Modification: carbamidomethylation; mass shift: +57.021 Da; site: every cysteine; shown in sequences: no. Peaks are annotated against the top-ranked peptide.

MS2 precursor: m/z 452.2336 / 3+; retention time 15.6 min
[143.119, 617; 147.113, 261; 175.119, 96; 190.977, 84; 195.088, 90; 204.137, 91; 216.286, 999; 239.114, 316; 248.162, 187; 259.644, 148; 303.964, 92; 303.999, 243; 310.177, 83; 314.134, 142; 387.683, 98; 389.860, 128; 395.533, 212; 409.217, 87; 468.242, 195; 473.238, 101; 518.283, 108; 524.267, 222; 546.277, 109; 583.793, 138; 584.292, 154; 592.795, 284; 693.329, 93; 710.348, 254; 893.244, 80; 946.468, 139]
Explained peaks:
147.113: y1 +K
248.162: y2 +T
468.242: y4 +GY
710.348: y6 +NQ
946.468: y8 +HV
524.267: y9^2+ +T
592.795: y10^2+ +H
395.533: y10^3+
409.217: b4
546.277: b5 +H
693.329: y6-NH3
583.793: y10-H2O^2+
584.292: y10-NH3^2+
143.119: a2
518.283: a5
239.114: int. HT
Possible sequences:
1) AVHTHVNQGYTK (confidence 0.99)
Modified residues: none | Calculated monoisotopic mass: 1353.6789 Da | Error: +0.0 ppm | Share of listed intensity explained: 58% | Cleavages seen: 8 of 11 | Order not shown by the fragments: A1-V2, N7-Q8, G9-Y10

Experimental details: Species sampled: Bos taurus. Holstein bull calves were fed a high or moderate plane of nutrition for the first 12 weeks of life. Testes parenchyma proteomes were compared to see how early life nutrition affects testicular development. Sample conditions: material: testes parenchyma. Proteins were cut into peptides with trypsin. Instrument and fragmentation method: Q Exactive, HCD.